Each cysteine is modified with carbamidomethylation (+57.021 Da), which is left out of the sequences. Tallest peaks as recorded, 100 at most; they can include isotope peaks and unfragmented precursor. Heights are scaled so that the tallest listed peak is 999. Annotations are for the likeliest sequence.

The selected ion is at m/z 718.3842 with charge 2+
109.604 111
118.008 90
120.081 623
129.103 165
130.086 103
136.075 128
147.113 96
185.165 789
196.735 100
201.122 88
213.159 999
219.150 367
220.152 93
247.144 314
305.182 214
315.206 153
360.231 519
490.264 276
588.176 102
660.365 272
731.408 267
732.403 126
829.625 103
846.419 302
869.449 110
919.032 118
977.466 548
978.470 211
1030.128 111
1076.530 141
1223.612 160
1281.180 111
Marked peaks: 147.113 = y_1 +K; 305.182 = y_3 +SA; 490.264 = y_5 +GQ; 660.365 = y_7 +GI; 731.408 = y_8 +A; 846.419 = y_9 +D; 977.466 = y_10 +M; 1076.530 = y_11 +V; 1223.612 = y_12 +F; 213.159 = b_2 +VI; 360.231 = b_3 +F; 129.103 = y_1-H2O; 130.086 = y_1-NH3; 201.122 = y_2-NH3; 185.165 = a_2; 219.150 = internal-FV-CO; 247.144 = internal-FV; 120.081 = imm. F; 220.152 = internal-FV-CO 13C; 978.470 = y_10 13C
Top candidate: VIFVMDAGIGQSAK
Probability: 99%
Modified residues: none
Theoretical neutral mass: 1434.7541 Da
Intensity explained: 83%
Bonds covered: 9 of 13
Protein's organism: Anncaliia algerae
Precursor neutral mass: 1434.754 Da

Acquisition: Sample species: Anncaliia algerae. The proteins were cleaved with trypsin. Acquired on Q Exactive HF with HCD.